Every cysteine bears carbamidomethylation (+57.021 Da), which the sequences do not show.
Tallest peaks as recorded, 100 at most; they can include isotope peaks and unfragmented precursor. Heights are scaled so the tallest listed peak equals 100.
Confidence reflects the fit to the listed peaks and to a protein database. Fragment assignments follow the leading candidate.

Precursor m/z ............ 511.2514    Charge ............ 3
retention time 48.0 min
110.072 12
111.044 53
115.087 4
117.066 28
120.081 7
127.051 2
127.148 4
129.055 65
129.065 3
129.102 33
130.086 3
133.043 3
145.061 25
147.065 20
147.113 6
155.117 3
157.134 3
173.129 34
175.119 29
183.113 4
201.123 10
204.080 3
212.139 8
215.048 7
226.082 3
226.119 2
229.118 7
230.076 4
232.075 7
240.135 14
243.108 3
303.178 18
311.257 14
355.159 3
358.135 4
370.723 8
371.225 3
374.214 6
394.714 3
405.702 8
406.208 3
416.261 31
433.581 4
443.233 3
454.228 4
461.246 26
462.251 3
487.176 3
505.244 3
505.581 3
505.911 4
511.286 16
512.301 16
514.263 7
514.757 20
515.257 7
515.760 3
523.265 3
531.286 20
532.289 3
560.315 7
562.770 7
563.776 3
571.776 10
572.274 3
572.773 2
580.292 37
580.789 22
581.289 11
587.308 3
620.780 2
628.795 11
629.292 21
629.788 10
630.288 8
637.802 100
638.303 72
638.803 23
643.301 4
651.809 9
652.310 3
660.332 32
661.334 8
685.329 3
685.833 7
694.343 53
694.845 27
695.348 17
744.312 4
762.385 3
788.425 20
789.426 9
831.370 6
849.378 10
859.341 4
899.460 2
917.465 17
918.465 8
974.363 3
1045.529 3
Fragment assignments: 175.119 y1 +R, 303.178 y2 +Q, 416.261 y3 +I, 531.286 y4 +D, 660.332 y5 +E, 788.425 y6 +K, 394.714 y6^2, 917.465 y7 +E, 1045.529 y8 +Q, 523.265 y8^2, 580.292 y9^2 +N, 637.802 y10^2 +D, 694.343 y11^2 +L, 145.061 b2 +GS, 744.312 b7, 514.263 y4-NH3, 643.301 y5-NH3, 899.460 y7-H2O, 514.757 y8-NH3^2, 571.776 y9-NH3^2, 628.795 y10-H2O^2, 629.292 y10-NH3^2, 685.329 y11-H2O^2, 685.833 y11-NH3^2, 127.051 b2-H2O, 240.135 b3-H2O, 355.159 b4-H2O, 117.066 a2, 505.244 precursor-H2O^3, 173.129 int SL-CO, 183.113 int SL-H2O, 201.123 int SL, 229.118 int LD, 230.076 int DN, 243.108 int NQ, 358.135 int DNQ, 487.176 int DNQE, 505.581 precursor-H2O^3 13C, 505.911 precursor-H2O^3 13C2, 515.257 y8-NH3^2 13C, 515.760 y8-NH3^2 13C2, 532.289 y4 13C, 572.274 y9-NH3^2 13C, 572.773 y9-NH3^2 13C2, 580.789 y9^2 13C, 581.289 y9^2 13C2, 638.303 y10^2 13C, 638.803 y10^2 13C2, 661.334 y5 13C, 694.845 y11^2 13C, 695.348 y11^2 13C2, 789.426 y6 13C, 918.465 y7 13C
Proposed sequence: GSLDNQEKEDIQR [99%]
Modified residues: none
Precursor error: +3.2 ppm
Share of listed intensity explained: 65%
Bonds covered: 11 of 12
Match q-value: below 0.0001
Protein match: J domain-containing protein (NEMVEDRAFT_v1g182231, A7RUW4)
Residues: 330-342
Protein's organism: Nematostella vectensis
Precursor neutral mass: 1530.732 Da

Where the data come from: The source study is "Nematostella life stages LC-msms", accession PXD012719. Source organism: Nematostella vectensis. Peptides were produced with trypsin as the protease. Data were collected with HCD fragmentation on Q Exactive.